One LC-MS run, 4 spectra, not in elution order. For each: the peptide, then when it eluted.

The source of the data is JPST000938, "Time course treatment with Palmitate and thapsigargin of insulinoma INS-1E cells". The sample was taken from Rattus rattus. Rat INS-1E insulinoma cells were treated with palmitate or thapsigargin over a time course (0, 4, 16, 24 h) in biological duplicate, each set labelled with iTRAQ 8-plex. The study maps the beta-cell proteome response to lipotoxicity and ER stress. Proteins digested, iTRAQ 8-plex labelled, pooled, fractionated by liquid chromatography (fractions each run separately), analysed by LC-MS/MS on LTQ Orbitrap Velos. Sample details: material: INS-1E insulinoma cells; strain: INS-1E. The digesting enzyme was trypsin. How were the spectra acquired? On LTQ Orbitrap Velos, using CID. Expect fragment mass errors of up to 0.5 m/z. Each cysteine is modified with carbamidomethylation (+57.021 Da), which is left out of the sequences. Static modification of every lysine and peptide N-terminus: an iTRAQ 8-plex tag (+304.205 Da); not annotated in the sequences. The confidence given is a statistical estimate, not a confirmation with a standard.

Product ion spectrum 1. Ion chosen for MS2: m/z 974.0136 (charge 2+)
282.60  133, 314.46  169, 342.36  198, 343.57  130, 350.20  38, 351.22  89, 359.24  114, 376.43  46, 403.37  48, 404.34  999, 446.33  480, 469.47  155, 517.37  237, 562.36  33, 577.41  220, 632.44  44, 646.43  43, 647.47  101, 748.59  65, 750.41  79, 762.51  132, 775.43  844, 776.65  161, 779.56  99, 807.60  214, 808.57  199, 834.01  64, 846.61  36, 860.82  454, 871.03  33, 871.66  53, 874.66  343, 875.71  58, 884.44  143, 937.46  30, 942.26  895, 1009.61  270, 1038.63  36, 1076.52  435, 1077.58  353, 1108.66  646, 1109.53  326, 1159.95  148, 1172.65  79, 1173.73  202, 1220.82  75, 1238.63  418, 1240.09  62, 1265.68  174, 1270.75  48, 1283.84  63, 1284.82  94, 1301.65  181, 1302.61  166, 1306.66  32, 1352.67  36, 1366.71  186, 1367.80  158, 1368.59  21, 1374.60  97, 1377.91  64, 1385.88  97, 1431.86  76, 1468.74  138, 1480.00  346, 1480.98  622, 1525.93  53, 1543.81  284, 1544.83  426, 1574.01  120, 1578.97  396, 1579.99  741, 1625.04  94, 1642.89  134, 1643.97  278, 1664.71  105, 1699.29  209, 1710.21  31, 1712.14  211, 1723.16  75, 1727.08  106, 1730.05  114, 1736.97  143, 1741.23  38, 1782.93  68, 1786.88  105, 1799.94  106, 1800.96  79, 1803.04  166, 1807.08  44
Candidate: VIEEVSDM(+15.99)FAFIAR [very strong]
Fragment annotation:
359.24: y3
376.43: a1
404.34: b1
517.37: b2
577.41: y5
646.43: b3
775.43: b4
846.61: a5
874.66: b5
875.71: b5 M+1
1076.52: b7
1077.58: b7 M+1
1172.65: y10
1301.65: y11
1302.61: y11 M+1
1352.67: b9-H2O
1525.93: y13-H2O
1543.81: y13
RT (min): 66.8

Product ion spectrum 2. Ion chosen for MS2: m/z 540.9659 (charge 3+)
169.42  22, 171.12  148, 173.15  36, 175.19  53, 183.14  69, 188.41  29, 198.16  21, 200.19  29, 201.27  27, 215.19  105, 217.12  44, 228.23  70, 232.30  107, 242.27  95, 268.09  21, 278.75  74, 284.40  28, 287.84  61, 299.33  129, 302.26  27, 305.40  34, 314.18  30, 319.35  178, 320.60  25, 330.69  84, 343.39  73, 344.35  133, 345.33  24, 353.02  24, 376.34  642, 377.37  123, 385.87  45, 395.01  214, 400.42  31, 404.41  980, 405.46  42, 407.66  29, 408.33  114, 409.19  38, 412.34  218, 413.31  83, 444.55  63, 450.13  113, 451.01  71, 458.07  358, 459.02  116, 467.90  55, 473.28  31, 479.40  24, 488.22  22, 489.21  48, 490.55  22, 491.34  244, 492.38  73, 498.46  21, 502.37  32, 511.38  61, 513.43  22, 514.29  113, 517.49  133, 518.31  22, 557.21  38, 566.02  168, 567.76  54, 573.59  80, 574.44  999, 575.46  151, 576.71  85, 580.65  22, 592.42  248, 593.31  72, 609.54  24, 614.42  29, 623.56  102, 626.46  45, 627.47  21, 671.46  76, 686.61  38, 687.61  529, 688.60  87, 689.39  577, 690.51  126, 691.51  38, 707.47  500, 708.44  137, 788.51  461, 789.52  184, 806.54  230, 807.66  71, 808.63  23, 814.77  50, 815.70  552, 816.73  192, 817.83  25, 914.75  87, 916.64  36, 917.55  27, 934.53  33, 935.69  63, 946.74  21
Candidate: VLGIQVDTDGSGR [very strong]
Fragment annotation:
175.19: y1
232.30: y2
302.26: y3-NH3
319.35: y3
376.34: y4
377.37: y4 M+1
395.01: y8-H2O++
404.41: b1
405.46: b1 M+1
458.07: b6++
467.90: y9++
491.34: y5
492.38: y5 M+1
517.49: b2
518.31: b2 M+1
566.02: b8++
574.44: b3
575.46: b3 M+1
592.42: y6
593.31: y6 M+1
609.54: y12++
623.56: b9++
687.61: b4
688.60: b4 M+1
707.47: y7
708.44: y7 M+1
806.54: y8
807.66: y8 M+1
815.70: b5
816.73: b5 M+1
914.75: b6
934.53: y9
RT (min): 45.3

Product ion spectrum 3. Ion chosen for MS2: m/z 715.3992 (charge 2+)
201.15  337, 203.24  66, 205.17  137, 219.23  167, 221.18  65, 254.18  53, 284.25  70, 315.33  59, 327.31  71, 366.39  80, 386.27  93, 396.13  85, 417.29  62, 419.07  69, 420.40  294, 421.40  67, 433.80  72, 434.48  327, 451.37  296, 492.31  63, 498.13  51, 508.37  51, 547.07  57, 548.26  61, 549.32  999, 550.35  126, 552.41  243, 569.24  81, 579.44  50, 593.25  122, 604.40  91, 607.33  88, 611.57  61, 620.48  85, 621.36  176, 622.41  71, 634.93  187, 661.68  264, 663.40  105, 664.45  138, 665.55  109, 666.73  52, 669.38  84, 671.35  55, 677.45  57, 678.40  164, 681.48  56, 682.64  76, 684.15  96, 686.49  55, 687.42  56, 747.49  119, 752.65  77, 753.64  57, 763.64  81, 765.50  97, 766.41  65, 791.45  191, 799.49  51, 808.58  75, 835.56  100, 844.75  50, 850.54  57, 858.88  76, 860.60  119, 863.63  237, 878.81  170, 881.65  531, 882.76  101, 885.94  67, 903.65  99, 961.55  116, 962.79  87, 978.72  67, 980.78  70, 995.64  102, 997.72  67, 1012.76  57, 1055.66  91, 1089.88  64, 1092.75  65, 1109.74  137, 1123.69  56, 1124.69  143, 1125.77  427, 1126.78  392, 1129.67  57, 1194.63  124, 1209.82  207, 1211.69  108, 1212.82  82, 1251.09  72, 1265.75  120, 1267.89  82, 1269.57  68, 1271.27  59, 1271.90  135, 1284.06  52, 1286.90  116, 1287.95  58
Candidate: EDESLTK [very strong]
Fragment annotation:
434.48: b1
451.37: y1
549.32: b2
550.35: b2 M+1
552.41: y2
665.55: y3
666.73: y3 M+1
678.40: b3
747.49: b4-H2O
752.65: y4
765.50: b4
850.54: a5
863.63: y5-H2O
881.65: y5
882.76: y5 M+1
961.55: b6-H2O
RT (min): 19.2

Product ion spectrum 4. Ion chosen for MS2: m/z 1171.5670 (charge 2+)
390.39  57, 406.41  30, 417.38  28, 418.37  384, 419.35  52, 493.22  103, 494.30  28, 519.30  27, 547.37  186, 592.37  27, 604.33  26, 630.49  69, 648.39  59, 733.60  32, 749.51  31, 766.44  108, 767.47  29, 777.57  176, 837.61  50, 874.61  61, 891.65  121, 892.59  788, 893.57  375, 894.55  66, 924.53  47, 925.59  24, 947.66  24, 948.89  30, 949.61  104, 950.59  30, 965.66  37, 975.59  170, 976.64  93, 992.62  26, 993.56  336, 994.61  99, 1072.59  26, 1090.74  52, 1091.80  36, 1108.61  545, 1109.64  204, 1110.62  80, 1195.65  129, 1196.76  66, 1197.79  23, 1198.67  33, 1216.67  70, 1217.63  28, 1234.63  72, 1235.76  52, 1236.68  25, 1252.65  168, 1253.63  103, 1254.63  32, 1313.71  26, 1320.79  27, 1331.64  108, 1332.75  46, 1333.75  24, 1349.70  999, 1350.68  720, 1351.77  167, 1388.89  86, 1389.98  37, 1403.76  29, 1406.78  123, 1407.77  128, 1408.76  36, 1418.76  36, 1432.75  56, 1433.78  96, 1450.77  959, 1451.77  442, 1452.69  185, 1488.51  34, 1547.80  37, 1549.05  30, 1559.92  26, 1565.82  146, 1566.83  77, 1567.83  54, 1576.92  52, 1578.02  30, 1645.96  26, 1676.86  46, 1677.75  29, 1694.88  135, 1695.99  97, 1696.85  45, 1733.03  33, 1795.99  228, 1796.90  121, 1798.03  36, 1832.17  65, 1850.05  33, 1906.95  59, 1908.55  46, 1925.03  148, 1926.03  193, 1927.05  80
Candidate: LETEDTPGSPSSASSVSSGSR [very strong]
Fragment annotation:
390.39: a1
406.41: y4
418.37: b1
419.35: b1 M+1
493.22: y5
494.30: y5 M+1
547.37: b2
592.37: y6
630.49: b3-H2O
648.39: b3
766.44: y8
767.47: y8 M+1
777.57: b4
837.61: y9
874.61: b5-H2O
892.59: b5
893.57: b5 M+1
924.53: y10
925.59: y10 M+1
965.66: a6
975.59: b6-H2O
976.64: b6-H2O M+1
993.56: b6
994.61: b6 M+1
1072.59: b7-H2O
1090.74: b7
1091.80: b7 M+1
1108.61: y12
1109.64: y12 M+1
1195.65: y13
1196.76: y13 M+1
1216.67: b9-H2O
1252.65: y14
1253.63: y14 M+1
1313.71: b10-H2O
1331.64: b10 or y15-H2O
1349.70: y15
1350.68: y15 M+1
1418.76: b11
1432.75: y16-H2O
1433.78: y16-NH3
1450.77: y16
1451.77: y16 M+1
1547.80: y17-H2O
1565.82: y17
1566.83: y17 M+1
1576.92: b13
1578.02: b13 M+1
1645.96: b14-H2O
1676.86: y18-H2O
1694.88: y18
1695.99: y18 M+1
1733.03: b15-H2O
1795.99: y19
1796.90: y19 M+1
1850.05: b16
1906.95: y20-H2O
1925.03: y20
1926.03: y20 M+1
RT (min): 30.9